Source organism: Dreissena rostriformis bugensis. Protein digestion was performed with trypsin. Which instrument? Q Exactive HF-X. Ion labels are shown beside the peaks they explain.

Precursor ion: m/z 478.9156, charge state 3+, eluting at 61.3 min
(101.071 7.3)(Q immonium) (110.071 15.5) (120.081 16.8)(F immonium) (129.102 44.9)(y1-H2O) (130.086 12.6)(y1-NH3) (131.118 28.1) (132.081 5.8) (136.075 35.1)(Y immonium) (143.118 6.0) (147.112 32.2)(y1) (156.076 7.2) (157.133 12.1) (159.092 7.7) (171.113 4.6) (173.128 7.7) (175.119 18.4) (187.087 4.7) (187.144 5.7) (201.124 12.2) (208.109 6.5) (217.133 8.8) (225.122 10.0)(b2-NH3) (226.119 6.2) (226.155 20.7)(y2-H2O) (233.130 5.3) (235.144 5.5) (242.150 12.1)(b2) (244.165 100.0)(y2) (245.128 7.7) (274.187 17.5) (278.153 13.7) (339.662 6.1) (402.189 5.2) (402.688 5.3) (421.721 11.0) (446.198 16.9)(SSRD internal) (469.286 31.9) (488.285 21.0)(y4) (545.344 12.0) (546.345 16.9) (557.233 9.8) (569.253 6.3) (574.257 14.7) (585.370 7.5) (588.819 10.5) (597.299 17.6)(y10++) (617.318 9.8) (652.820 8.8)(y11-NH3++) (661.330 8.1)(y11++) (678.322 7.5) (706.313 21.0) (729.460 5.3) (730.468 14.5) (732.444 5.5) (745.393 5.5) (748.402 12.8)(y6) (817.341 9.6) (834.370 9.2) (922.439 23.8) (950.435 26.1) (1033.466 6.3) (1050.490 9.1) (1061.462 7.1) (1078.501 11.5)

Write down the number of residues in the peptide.
12 residues in total.

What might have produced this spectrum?
#1 LQSSRDPYPFPK, very high

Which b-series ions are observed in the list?
b2.

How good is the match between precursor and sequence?
The theoretical value, m/z 478.9174, yields a relative error of -3.7 ppm.

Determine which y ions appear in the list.
y1, y2, y4, y6, y10 and y11.